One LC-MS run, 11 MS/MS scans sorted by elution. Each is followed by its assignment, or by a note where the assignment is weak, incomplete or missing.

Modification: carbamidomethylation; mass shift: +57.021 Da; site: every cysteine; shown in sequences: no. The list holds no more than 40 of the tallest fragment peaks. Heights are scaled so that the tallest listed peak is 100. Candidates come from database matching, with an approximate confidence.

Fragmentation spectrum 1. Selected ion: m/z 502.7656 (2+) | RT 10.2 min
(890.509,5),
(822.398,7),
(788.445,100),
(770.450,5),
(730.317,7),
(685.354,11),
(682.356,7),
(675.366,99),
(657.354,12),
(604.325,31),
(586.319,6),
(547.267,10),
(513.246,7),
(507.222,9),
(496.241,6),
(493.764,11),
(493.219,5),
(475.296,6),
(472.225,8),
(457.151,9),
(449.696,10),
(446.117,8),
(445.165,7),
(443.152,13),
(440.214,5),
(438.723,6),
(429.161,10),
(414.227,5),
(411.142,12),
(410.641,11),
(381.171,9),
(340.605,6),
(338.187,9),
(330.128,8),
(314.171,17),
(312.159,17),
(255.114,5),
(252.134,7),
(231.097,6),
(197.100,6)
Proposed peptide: DTLAEEAKK (confident, 99%)
Formula: C42H73N11O17
Precursor error: -1.9 ppm
Species: Caulobacter vibrioides
Residues whose order the peaks leave open: D1-T2, E6-A7
Explained peaks:
* 312.159 = b3-H2O
* 314.171 = internal-LAE
* 330.128 = internal-AEE
* 338.187 = y6++
* 475.296 = y4
* 493.764 = prec-H2O++
* 586.319 = y5-H2O
* 604.325 = y5
* 657.354 = y6-H2O
* 675.366 = y6
* 730.317 = b7
* 770.450 = y7-H2O
* 788.445 = y7

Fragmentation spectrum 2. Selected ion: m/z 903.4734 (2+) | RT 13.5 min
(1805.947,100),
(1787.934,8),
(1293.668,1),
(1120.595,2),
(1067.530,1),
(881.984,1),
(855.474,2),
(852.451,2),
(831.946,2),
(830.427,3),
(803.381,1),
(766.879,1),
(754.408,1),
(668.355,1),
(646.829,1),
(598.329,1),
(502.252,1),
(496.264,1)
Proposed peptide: AIDTITAGHADSHQLKK (probable, 90%)
Formula: C77H128N24O26
Precursor error: -6.0 ppm
Species: Caulobacter vibrioides
Residues whose order the peaks leave open: A1-I5, T6-A7, G8-A10, D11-K16
Explained peaks:
* 646.829 = y12++
* 668.355 = b7-H2O
* 830.427 = b16++
* 855.474 = y7
* 1120.595 = y10
* 1805.947 = prec

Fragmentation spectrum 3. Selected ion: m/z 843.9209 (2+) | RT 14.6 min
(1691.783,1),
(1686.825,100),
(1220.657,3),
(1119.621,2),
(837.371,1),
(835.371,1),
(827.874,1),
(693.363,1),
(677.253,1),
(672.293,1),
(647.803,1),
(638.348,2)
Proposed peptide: TSDYTGQPKAVQTYK (possible, 60%)
Explained peaks:
* 638.348 = y5
* 1119.621 = y10
* 1220.657 = y11
* 1686.825 = prec

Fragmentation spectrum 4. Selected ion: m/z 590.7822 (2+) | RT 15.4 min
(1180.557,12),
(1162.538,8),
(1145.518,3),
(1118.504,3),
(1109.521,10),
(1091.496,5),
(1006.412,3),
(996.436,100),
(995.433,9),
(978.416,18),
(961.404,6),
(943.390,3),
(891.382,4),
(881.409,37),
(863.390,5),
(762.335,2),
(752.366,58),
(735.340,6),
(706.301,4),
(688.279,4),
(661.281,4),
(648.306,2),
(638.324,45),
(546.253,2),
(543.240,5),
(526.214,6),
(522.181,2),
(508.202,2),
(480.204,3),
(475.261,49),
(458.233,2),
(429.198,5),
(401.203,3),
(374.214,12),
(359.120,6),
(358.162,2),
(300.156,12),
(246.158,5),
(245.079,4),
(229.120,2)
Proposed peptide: ALDENYTQAR (confident, 99%)
Formula: C49H77N15O19
Precursor error: -1.8 ppm
Species: Caulobacter vibrioides
Residues whose order the peaks leave open: A9-R10
Explained peaks:
* 229.120 = internal-LD
* 246.158 = y2
* 300.156 = b3
* 358.162 = internal-LDE
* 359.120 = internal-DEN
* 374.214 = y3
* 401.203 = a4
* 429.198 = b4
* 458.233 = y4-NH3
* 475.261 = y4
* 508.202 = internal-ENYT
* 522.181 = internal-DENY
* 526.214 = b5-NH3
* 543.240 = b5
* 546.253 = y9-H2O++
* 638.324 = y5
* 706.301 = b6
* 735.340 = y6-NH3
* 752.366 = y6
* 881.409 = y7
* 996.436 = y8
* 1109.521 = y9
* 1180.557 = prec

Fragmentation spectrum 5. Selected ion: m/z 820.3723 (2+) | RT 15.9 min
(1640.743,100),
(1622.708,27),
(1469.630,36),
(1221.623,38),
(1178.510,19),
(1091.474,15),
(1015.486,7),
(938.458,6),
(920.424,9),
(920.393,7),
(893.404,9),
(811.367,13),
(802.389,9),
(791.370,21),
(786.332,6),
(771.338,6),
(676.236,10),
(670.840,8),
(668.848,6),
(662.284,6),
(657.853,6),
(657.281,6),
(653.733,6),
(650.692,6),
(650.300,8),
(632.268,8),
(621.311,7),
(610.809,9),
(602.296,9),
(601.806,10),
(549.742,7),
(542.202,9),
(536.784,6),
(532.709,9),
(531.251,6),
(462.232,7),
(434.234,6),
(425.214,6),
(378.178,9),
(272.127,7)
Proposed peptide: VAAGYSGNEAAAEACAK (probable, 90%)
Formula: C67H106N20O26S
Precursor error: -0.4 ppm
Species: Caulobacter vibrioides
Residues whose order the peaks leave open: V1-A2, A3-Y5, G7-E9, A10-A14, C15-K17
Explained peaks:
* 378.178 = y3
* 462.232 = b5
* 531.251 = b6-H2O
* 632.268 = y6-NH3
* 662.284 = y13-H2O++
* 791.370 = y8
* 811.367 = prec-H2O++
* 1091.474 = y11
* 1178.510 = y12
* 1469.630 = y15

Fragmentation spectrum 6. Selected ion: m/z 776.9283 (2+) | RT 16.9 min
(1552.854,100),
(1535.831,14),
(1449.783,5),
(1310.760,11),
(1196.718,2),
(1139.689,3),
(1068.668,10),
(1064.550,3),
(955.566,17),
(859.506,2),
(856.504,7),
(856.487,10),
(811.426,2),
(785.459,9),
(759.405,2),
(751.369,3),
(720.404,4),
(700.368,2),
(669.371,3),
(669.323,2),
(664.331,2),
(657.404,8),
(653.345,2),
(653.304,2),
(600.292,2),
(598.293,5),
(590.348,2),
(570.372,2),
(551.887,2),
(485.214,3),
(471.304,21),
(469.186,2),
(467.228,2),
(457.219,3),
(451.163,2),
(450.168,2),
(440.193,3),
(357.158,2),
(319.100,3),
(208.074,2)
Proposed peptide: NQNGAIVAQSVPKAR (confident, 99%)
Formula: C65H113N23O21
Precursor error: -3.9 ppm
Species: Caulobacter vibrioides
Residues whose order the peaks leave open: N1-Q2, P12-R15
Explained peaks:
* 357.158 = b3
* 457.219 = a5
* 471.304 = y4
* 485.214 = b5
* 570.372 = y5
* 590.348 = y12-NH3++
* 598.293 = b6
* 657.404 = y6
* 751.369 = b8-NH3
* 785.459 = y7
* 856.504 = y8
* 955.566 = y9
* 1064.550 = b11-H2O
* 1068.668 = y10
* 1139.689 = y11
* 1196.718 = y12
* 1310.760 = y13
* 1552.854 = prec

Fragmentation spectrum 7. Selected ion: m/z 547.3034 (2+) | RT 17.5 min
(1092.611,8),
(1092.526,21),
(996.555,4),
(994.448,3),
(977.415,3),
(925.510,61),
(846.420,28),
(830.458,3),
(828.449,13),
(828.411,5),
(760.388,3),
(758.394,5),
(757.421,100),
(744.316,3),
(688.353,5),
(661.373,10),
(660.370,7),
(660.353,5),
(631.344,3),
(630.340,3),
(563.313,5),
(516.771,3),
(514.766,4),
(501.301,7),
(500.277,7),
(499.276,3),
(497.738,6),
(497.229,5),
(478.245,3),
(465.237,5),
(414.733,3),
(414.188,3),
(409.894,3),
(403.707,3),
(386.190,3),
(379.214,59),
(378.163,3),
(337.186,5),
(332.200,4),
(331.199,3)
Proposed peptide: PAPAPPSVTTR (confident, 99%)
Formula: C48H80N14O15
Precursor error: -0.5 ppm
Species: Caulobacter vibrioides
Residues whose order the peaks leave open: S7-R11
Explained peaks:
* 337.186 = b4
* 379.214 = y7++
* 414.733 = y8++
* 563.313 = y5
* 660.370 = y6
* 757.421 = y7
* 828.449 = y8
* 925.510 = y9
* 996.555 = y10

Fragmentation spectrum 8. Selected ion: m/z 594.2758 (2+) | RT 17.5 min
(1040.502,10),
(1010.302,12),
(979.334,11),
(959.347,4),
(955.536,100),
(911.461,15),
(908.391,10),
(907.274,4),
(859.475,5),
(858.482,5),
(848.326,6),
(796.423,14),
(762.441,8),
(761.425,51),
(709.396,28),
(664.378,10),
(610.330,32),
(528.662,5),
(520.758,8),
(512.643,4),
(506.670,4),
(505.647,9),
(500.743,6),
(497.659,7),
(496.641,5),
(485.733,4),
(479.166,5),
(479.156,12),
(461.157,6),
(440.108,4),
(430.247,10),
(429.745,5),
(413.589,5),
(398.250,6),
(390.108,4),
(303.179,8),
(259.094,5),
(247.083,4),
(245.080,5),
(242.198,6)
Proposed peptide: RLAGPDVSDEE (confident, 99%)
Formula: C48H78N14O21
Precursor error: -8.0 ppm
Species: Caulobacter vibrioides
Residues whose order the peaks leave open: R1-G4, P5-D6
Explained peaks:
* 242.198 = a2
* 259.094 = y2-H2O
* 398.250 = b4
* 461.157 = y4-H2O
* 479.166 = y4
* 520.758 = b10++
* 610.330 = b6
* 709.396 = b7
* 796.423 = b8
* 911.461 = b9
* 1040.502 = b10

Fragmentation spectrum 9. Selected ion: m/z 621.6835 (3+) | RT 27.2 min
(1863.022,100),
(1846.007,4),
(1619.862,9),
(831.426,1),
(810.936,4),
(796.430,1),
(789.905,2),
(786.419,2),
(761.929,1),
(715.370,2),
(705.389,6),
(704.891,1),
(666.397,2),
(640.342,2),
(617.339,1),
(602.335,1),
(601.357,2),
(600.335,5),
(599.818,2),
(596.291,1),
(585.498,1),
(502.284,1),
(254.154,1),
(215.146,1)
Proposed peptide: RPDGTLVTAMRPIPNPK (probable, 90%)
Formula: C81H139N25O23S
Precursor error: +4.8 ppm
Species: Caulobacter vibrioides
Residues whose order the peaks leave open: R1-L6, V7-R11, P12-I13, P14-N15, P16-K17
Explained peaks:
* 599.818 = b11++
* 640.342 = b6
* 704.891 = b13++
* 796.430 = y15-H2O++
* 1619.862 = b15
* 1863.022 = prec

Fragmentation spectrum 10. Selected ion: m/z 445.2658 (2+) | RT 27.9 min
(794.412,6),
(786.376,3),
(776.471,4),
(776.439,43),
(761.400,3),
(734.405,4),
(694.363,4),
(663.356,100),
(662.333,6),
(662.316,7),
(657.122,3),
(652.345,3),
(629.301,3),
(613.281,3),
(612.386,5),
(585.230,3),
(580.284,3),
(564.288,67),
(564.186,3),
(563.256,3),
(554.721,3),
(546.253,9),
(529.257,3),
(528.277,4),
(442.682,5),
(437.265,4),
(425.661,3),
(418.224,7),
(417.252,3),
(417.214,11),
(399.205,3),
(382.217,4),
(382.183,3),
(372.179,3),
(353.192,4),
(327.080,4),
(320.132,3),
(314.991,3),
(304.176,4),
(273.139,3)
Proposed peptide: ILVFQGGR (confident, 98%)
Formula: C41H68N12O10
Precursor error: -1.2 ppm
Species: Caulobacter vibrioides
Residues whose order the peaks leave open: Q5-R8
Explained peaks:
* 417.214 = y4
* 564.288 = y5
* 663.356 = y6
* 776.439 = y7

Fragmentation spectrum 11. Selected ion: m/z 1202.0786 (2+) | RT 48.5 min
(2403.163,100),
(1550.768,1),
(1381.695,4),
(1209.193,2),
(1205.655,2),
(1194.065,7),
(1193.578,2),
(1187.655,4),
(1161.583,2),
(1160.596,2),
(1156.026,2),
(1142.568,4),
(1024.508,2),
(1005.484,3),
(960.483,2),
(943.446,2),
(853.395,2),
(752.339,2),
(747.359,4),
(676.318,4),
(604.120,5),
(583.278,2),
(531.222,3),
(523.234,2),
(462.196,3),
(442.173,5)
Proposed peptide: GFQSNAFTGLGYSLVNAGEESVR (probable, 90%)
Formula: C105H159N29O36
Precursor error: -3.2 ppm
Species: Caulobacter vibrioides
Residues whose order the peaks leave open: G1-F7, G9-Y12, S13-L14, V15-N16, G18-R23
Explained peaks:
* 676.318 = y6
* 747.359 = y7
* 752.339 = b7
* 853.395 = b8
* 943.446 = y9-NH3
* 960.483 = y9
* 1005.484 = b10-H2O
* 1142.568 = y11-H2O
* 1160.596 = y11
* 1193.578 = prec-NH3++
* 1550.768 = y15
* 2403.163 = prec

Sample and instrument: Sample source (organism): Caulobacter vibrioides NA1000. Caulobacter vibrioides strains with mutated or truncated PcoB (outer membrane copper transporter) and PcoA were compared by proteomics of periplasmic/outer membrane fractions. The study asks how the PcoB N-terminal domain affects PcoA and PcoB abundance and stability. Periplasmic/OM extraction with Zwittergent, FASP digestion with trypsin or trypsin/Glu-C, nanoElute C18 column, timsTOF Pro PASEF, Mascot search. The peptides result from digestion with trypsin. The experiment used timsTOF Pro as its mass spectrometer.